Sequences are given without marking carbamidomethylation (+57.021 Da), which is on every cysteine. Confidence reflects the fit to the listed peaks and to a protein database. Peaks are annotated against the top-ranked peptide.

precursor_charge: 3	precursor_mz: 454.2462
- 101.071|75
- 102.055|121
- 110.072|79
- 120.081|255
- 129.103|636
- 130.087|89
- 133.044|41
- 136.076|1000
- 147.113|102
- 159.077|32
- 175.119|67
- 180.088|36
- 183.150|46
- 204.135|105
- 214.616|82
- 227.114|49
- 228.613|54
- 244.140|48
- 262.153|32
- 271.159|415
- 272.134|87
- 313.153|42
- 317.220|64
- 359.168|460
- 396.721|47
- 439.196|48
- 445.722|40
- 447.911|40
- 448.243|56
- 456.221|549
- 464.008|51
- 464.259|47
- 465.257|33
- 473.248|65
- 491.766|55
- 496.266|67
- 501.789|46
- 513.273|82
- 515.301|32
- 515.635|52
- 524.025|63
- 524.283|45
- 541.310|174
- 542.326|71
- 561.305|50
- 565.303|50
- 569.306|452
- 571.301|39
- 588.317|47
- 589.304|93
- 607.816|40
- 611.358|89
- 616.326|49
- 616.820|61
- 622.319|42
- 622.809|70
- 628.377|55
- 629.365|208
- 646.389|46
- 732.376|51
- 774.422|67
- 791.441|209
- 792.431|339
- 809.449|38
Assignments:
y1+	147.113
y2+	204.135
y3+	317.220
y5+	542.326
y6+	629.365
y7+	792.431
y7++	396.721
y9++	501.789
b2+	244.140
b3+	359.168
b3++	180.088
b4+	456.221
b4++	228.613
b5+	569.306
b6+	732.376
b11++	607.816
y1-H2O+	129.103
y1-NH3+	130.087
y6-H2O+	611.358
y7-H2O+	774.422
b2-NH3+	227.114
b4-NH3+	439.196
a5+	541.310
parent-H2O+++	448.243
int RD	272.134
int SN[-17.0265]K	313.153
imm. Y	136.076
Best match: SRDPIYSN[-17.0265]KLGK
Reliability: moderate

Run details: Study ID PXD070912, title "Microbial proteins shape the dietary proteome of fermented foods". Recorded for this sample: material: tempeh; extract: SDS lysate, S-Trap tryptic peptides. Enzymatic digestion was performed using trypsin. The instrument in this experiment was Orbitrap Exploris 480; ions were fragmented by HCD.